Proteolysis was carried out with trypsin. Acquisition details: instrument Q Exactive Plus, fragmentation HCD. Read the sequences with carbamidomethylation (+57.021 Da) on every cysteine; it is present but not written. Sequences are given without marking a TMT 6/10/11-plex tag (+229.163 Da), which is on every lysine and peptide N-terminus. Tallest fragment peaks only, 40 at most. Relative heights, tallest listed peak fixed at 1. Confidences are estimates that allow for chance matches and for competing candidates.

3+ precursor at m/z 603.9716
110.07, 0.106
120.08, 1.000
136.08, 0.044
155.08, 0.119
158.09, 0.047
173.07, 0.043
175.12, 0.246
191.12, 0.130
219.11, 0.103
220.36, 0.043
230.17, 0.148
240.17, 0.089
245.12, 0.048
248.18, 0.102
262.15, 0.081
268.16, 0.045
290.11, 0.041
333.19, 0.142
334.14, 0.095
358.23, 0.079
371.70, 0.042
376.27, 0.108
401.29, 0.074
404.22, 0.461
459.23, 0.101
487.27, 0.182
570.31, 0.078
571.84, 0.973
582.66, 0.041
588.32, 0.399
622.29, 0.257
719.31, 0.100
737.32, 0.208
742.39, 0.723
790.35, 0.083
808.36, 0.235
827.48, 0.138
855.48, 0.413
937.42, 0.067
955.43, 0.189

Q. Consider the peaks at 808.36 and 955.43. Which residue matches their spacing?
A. With a residue mass of 147.07, phenylalanine (F) matches the gap of 147.07.

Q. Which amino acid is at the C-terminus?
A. Arginine, written R.

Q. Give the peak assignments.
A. 175.12 y1 +R | 262.15 y2 +S | 333.19 y3 +A | 404.22 y4 +A | 622.29 y5 +W(+31.99) | 737.32 y6 +D | 808.36 y7 +A | 955.43 y8 +F | 358.23 b1 +Q | 487.27 b2 +E | 588.32 b3 +T | 742.39 b5 +PG | 855.48 b6 +I | 158.09 y1-NH3 | 245.12 y2-NH3 | 719.31 y6-H2O | 790.35 y7-H2O | 937.42 y8-H2O | 570.31 b3-H2O | 827.48 a6 | 155.08 int. PG | 191.12 int. FA-CO | 219.11 int. FA | 268.16 int. PGI | 290.11 int. W(+31.99)A | 334.14 int. FAD | 120.08 Imm-F | 230.17 tag ion

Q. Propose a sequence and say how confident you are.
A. {"QETPGIFADW(+31.99)AASR": 0.90}

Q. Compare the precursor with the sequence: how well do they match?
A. From the calculated m/z, 603.9705, an error of +1.9 ppm follows.